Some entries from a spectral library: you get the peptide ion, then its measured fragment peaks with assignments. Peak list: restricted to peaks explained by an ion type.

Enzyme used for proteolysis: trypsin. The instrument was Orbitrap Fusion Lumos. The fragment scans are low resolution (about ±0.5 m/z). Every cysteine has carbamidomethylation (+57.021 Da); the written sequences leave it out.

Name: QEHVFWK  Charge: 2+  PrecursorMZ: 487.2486
m=101.03 h=6 [a1] | m=110.12 h=53 [H immonium] | m=120.13 h=13 [F immonium] |
m=129.18 h=79 [y1-H2O] | m=147.14 h=86 [y1] | m=159.14 h=89 [W immonium] |
m=230.16 h=17 [a2] | m=240.12 h=25 [b2-H2O] | m=333.18 h=62 [y2] |
m=358.73 h=46 [y5 2+] | m=377.21 h=44 [b3-H2O] | m=378.16 h=100 [b3-NH3] |
m=395.13 h=22 [b3] | m=476.24 h=44 [b4-H2O] | m=477.19 h=84 [b4-NH3] |
m=478.53 h=99 [p-H2O 2+] | m=480.27 h=69 [y3] | m=579.32 h=46 [y4] |
m=623.31 h=56 [b5-H2O] | m=641.32 h=11 [b5] | m=716.31 h=34 [y5] |
m=809.35 h=10 [b6-H2O] | m=827.43 h=11 [b6 or y6-H2O] | m=845.46 h=8 [y6]
Chance of being right: 0.99

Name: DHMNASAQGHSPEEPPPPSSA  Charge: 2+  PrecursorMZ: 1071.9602
m=110.12 h=4 [H immonium] | m=177.19 h=6 [y2] | m=225.10 h=6 [a2] |
m=253.09 h=33 [b2] | m=264.10 h=4 [y3] | m=356.07 h=6 [a3] |
m=361.21 h=16 [y4] | m=362.34 h=4 [y4 iso1] | m=366.13 h=6 [b3-H2O] |
m=384.10 h=12 [b3] | m=458.22 h=100 [y5] | m=459.14 h=34 [y5 iso1] |
m=481.18 h=6 [b4-NH3] | m=498.20 h=9 [b4] | m=555.18 h=49 [y6] |
m=556.17 h=18 [y6 iso1] | m=569.18 h=13 [b5] | m=638.14 h=10 [b6-H2O] |
m=652.23 h=62 [y7] | m=653.22 h=28 [y7 iso1] | m=656.14 h=10 [b6] |
m=727.24 h=5 [b7] | m=785.78 h=9 [b15-H2O 2+] | m=795.26 h=27 [b15 2+] |
m=838.41 h=7 [b8-NH3] | m=843.67 h=10 [b16 2+] | m=855.35 h=8 [b8] |
m=884.37 h=5 [a9] | m=894.27 h=4 [b9-H2O]
Chance of being right: 0.99

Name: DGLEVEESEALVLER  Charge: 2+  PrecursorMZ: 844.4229
m=175.14 h=100 [y1] | m=258.09 h=47 [a3] | m=286.16 h=57 [b3] |
m=387.12 h=24 [a4] | m=415.15 h=42 [b4] | m=417.27 h=76 [y3] |
m=418.19 h=24 [y3 iso1] | m=514.23 h=17 [b5] | m=516.28 h=51 [y4] |
m=629.30 h=29 [y5] | m=700.40 h=55 [y6] | m=829.33 h=24 [y7] |
m=916.42 h=47 [y8]
Chance of being right: 0.99